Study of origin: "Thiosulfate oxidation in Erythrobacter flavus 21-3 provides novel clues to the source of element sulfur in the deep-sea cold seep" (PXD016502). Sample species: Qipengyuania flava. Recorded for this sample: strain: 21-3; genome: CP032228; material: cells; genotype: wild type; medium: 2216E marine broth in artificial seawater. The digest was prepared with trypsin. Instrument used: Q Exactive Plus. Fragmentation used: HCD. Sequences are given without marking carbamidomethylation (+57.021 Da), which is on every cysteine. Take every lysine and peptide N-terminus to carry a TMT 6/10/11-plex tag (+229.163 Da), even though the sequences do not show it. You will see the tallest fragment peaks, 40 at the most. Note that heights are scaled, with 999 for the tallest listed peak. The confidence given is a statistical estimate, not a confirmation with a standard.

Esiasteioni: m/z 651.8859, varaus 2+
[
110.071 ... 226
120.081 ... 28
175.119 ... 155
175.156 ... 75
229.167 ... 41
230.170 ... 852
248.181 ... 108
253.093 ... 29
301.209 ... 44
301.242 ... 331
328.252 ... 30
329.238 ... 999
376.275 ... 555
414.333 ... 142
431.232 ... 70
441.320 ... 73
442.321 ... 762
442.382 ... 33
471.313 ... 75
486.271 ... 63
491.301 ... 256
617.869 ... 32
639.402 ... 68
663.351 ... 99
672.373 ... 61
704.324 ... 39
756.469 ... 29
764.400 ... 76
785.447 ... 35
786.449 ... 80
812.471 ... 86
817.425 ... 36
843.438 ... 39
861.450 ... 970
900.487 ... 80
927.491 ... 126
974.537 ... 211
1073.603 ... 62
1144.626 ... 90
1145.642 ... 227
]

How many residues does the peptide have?
Residues: 8.

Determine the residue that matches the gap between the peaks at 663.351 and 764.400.
Measured gap 101.049 versus residue mass 101.048: a match to threonine (T).

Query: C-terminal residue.
Lysine, symbol K.

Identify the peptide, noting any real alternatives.
VIPTGN(deam)DK [98%]

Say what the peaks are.
376.275 y1 +K
491.301 y2 +D
663.351 y4 +GN(deam)
764.400 y5 +T
861.450 y6 +P
431.232 y6++
974.537 y7 +I
329.238 b1 +V
442.321 b2 +I
812.471 b6
927.491 b7 +D
843.438 y6-H2O
301.242 a1
230.170 intact tag

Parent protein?
Beta sliding clamp (dnaN, A0A3T1CJB2), residues 255 to 262.

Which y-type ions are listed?
y1, y2, y4, y5, y6 and y7.